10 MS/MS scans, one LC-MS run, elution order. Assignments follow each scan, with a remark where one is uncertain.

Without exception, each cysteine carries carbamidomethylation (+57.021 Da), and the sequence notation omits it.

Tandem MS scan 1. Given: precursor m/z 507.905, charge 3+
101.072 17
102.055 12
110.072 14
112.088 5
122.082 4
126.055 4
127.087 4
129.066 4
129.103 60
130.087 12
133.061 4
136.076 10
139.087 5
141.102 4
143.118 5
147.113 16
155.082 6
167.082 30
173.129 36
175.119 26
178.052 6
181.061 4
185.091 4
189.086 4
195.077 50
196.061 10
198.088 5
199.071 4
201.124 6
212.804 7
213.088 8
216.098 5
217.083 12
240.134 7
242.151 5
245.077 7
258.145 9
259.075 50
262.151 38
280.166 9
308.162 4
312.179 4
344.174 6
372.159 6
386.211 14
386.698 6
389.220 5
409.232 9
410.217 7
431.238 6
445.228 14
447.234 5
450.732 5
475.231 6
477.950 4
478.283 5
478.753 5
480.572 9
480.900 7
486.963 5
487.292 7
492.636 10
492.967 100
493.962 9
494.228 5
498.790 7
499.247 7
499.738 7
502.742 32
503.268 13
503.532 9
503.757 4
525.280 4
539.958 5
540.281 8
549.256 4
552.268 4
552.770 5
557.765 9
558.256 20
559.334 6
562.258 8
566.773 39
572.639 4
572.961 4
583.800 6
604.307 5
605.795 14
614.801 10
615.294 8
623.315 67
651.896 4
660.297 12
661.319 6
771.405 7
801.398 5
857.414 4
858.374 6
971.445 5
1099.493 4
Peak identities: 147.11 = y1 | 389.22 = y3 | 604.31 = y5 | 445.23 = y7++ | 502.74 = y8++ | 566.77 = y9++ | 623.32 = y10++ | 129.10 = y1-H2O | 130.09 = y1-NH3 | 258.15 = y2-NH3 | 494.23 = y8-NH3++ | 557.77 = y9-H2O++ | 558.26 = y9-NH3++ | 614.80 = y10-NH3++ | 213.09 = b2-CH4SO | 259.08 = b2-H2O | 372.16 = b3-H2O | 102.06 = a1 | 101.07 = imm. Q | 112.09 = imm. R-NH3
Leading candidate: EM[Oxidation]LQDRESQNQK
Posterior probability: 99%
Calculated monoisotopic mass: 1520.6889 Da

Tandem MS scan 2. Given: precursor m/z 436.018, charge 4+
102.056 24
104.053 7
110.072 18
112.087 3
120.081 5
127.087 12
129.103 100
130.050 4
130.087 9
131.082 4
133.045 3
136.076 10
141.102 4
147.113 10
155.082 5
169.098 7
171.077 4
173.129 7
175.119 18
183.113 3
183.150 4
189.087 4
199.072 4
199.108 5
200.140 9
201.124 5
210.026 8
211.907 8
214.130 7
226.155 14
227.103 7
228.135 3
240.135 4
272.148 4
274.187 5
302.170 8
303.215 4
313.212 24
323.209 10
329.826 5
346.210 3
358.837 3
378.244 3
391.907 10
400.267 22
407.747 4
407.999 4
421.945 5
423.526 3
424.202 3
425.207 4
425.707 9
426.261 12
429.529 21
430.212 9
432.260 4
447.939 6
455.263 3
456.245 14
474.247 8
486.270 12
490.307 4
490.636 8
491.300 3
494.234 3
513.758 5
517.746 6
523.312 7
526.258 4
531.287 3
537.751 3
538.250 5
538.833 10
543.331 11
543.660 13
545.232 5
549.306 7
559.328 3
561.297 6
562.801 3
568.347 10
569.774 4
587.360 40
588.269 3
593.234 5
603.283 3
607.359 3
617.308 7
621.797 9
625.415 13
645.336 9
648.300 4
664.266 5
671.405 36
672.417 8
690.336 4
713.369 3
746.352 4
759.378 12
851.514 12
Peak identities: 147.11 = y1 | 303.22 = y2 | 400.27 = y3 | 625.42 = y5 | 313.21 = y5++ | 851.51 = y7 | 426.26 = y7++ | 490.31 = y8++ | 538.83 = y9++ | 587.36 = y10++ | 391.91 = y10+++ | 490.64 = y13+++ | 543.33 = y15+++ | 407.75 = y15++++ | 201.12 = b2 | 568.35 = b6 | 607.36 = b12++ | 671.41 = b13++ | 447.94 = b13+++ | 129.10 = y1-H2O | 130.09 = y1-NH3 | 183.11 = b2-H2O | 173.13 = a2 | 323.21 = int. PPK | 491.30 = int. PAPPK | 549.31 = int. PPKPE | 102.06 = imm. E | 112.09 = imm. R-NH3 | 408.00 = y15++++ iso1
Leading candidate: LSAKPAPPKPEPKPRK
Posterior probability: 98%
Calculated monoisotopic mass: 1740.0410 Da

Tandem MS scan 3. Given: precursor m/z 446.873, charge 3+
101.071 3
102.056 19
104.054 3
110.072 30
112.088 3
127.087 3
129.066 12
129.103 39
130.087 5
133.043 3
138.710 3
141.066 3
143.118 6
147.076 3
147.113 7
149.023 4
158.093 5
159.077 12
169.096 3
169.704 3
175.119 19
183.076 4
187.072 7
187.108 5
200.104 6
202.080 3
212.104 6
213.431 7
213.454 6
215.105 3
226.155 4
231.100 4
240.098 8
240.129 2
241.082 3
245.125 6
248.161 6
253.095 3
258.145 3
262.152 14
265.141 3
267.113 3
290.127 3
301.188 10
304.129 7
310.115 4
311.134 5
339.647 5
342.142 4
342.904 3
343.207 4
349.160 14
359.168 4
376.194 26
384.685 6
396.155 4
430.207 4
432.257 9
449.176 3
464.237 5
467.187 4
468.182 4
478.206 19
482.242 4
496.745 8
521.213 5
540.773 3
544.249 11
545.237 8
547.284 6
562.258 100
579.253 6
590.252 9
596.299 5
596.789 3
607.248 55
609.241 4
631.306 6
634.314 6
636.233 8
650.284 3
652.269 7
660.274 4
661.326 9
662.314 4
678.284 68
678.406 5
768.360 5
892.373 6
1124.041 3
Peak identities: no assignments
Leading candidate: no reliable match

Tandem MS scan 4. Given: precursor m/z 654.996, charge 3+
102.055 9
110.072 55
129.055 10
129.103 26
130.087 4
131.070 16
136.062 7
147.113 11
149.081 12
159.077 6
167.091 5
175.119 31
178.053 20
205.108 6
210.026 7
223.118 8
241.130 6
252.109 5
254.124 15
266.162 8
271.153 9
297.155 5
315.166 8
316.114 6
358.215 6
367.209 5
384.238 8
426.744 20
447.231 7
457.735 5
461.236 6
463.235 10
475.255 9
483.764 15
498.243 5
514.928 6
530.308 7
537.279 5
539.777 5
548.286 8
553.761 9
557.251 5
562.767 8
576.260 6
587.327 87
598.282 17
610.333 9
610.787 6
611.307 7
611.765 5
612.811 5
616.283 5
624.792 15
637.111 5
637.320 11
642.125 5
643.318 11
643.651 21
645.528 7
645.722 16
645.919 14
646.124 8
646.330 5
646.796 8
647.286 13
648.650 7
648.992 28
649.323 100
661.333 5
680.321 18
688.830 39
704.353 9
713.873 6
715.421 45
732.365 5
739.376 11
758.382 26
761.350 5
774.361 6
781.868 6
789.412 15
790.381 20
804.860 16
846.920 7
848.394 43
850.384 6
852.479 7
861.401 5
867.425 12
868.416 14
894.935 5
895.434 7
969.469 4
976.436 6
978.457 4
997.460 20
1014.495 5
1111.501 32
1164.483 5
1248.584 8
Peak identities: 175.12 = y1 | 530.31 = y4 | 587.33 = y5 | 715.42 = y6 | 358.22 = y6++ | 852.48 = y7 | 426.74 = y7++ | 483.76 = y8++ | 548.29 = y9++ | 612.81 = y10++ | 790.38 = y13++ | 846.92 = y14++ | 271.15 = b2 | 384.24 = b3 | 610.33 = b5 | 739.38 = b6 | 868.42 = b7 | 997.46 = b8 | 1111.50 = b9 | 624.79 = b10++ | 688.83 = b11++ | 774.36 = b13++ | 894.94 = b15++ | 475.26 = y8-NH3++ | 539.78 = y9-NH3++ | 781.87 = y13-NH3++ | 254.12 = b2-NH3 | 367.21 = b3-NH3 | 297.16 = b5-NH3++ | 680.32 = b11-NH3++ | 969.47 = a8 | 648.99 = parent-H2O+++ | 649.32 = parent-NH3+++ | 252.11 = int. NH | 266.16 = int. HK | 102.06 = imm. E | 110.07 = imm. H | 895.43 = b15++ iso1
Leading candidate: NRLPEEEENHKGNLQR
Posterior probability: 99%
Calculated monoisotopic mass: 1961.9667 Da

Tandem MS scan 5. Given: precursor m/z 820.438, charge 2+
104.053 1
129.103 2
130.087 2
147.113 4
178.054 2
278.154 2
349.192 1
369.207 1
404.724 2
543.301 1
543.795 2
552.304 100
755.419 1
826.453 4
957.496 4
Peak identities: no assignments
Leading candidate: no confident match

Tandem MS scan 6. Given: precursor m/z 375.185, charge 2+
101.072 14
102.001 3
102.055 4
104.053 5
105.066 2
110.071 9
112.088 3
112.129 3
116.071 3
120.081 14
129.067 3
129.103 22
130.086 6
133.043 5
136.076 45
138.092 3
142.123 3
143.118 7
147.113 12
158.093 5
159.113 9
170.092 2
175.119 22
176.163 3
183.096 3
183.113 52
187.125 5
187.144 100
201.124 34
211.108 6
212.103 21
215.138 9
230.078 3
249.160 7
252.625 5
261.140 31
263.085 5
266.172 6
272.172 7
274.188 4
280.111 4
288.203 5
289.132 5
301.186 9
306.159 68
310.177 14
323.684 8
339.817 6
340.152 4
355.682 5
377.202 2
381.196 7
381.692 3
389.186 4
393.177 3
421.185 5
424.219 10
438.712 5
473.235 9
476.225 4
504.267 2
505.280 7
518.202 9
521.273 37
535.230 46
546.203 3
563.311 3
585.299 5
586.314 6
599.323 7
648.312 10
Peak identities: no assignments
Leading candidate: no reliable match

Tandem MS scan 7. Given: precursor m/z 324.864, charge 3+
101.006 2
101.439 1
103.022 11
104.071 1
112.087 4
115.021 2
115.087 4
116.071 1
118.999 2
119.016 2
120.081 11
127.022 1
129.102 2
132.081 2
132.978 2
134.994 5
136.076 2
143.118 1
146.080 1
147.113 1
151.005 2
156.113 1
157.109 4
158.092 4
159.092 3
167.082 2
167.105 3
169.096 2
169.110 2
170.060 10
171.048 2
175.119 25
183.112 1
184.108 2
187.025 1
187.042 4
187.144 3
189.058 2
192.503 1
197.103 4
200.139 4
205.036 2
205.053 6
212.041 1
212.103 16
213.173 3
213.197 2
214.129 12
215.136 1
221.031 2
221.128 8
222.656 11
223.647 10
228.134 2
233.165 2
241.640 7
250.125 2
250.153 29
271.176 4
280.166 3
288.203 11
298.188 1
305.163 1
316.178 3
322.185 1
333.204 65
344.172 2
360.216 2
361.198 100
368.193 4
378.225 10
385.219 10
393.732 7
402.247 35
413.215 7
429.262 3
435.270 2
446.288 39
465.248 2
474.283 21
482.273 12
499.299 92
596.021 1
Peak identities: 175.12 = y1 | 288.20 = y2 | 402.25 = y3 | 499.30 = y4 | 250.15 = y4++ | 214.13 = b2 | 361.20 = b3 | 474.28 = b4 | 157.11 = y1-H2O | 158.09 = y1-NH3 | 271.18 = y2-NH3 | 385.22 = y3-NH3 | 482.27 = y4-NH3 | 241.64 = y4-NH3++ | 197.10 = b2-NH3 | 344.17 = b3-NH3 | 333.20 = a3 | 446.29 = a4 | 184.11 = int. PN-CO | 200.14 = int. NI-CO | 212.10 = int. PN | 228.13 = int. NI | 112.09 = imm. R-NH3 | 120.08 = imm. F
Leading candidate: RGFIPNIR
Posterior probability: 99%
Calculated monoisotopic mass: 971.5665 Da

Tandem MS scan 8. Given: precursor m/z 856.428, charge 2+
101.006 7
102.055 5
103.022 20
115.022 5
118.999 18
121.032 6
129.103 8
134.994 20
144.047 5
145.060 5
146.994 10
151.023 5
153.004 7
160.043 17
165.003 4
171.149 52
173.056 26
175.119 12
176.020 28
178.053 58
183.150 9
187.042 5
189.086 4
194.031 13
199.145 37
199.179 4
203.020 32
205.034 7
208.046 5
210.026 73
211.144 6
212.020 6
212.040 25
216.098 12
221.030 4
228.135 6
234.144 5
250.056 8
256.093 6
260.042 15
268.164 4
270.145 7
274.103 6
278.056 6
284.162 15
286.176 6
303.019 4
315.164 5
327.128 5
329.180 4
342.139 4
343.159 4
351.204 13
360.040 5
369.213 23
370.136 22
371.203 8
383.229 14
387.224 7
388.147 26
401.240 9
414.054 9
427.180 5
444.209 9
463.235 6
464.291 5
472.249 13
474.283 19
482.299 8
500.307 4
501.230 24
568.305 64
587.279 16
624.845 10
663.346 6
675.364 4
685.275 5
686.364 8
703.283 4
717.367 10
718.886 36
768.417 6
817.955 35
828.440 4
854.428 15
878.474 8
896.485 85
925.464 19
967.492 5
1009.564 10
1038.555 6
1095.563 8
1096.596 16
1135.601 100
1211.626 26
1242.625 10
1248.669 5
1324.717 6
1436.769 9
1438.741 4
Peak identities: no assignments
Leading candidate: unknown

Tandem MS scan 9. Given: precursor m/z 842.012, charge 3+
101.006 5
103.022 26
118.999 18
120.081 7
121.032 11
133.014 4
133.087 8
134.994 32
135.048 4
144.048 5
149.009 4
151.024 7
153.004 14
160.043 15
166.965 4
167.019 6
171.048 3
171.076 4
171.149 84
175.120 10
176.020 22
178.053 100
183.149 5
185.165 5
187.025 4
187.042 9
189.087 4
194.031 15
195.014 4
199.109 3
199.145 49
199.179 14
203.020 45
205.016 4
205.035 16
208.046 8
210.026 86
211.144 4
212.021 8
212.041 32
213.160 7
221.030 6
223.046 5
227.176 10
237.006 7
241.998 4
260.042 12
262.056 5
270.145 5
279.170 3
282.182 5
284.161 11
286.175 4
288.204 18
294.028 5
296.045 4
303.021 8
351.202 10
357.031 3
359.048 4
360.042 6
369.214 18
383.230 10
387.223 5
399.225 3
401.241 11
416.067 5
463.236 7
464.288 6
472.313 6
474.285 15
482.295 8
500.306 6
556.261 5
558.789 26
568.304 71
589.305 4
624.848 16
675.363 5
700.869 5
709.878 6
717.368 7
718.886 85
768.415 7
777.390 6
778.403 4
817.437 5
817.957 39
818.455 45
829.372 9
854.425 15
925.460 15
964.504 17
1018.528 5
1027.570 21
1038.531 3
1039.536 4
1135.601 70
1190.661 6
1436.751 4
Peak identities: no assignments
Leading candidate: unidentified

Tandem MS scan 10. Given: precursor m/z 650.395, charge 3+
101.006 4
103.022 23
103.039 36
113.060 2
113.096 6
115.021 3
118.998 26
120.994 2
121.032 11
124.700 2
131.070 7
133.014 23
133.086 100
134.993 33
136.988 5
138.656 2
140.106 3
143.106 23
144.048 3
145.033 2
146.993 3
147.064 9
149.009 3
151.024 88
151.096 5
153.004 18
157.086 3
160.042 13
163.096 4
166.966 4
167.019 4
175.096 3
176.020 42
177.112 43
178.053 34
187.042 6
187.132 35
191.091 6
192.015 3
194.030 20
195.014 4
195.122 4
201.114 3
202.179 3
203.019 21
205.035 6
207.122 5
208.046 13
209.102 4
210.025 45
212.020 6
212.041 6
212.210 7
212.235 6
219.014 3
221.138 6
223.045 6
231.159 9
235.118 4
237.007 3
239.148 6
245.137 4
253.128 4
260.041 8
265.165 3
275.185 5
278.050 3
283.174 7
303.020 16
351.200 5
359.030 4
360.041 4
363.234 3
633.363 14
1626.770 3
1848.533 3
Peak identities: no assignments
Leading candidate: no reliable match

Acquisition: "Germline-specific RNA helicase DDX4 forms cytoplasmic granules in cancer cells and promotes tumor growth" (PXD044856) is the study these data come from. organism=Homo sapiens. Sample conditions: treatment: anti-DDX4 immunoprecipitation; extract: immunoprecipitate. Protease: trypsin. Note that the data were acquired on LTQ Orbitrap Elite with HCD fragmentation.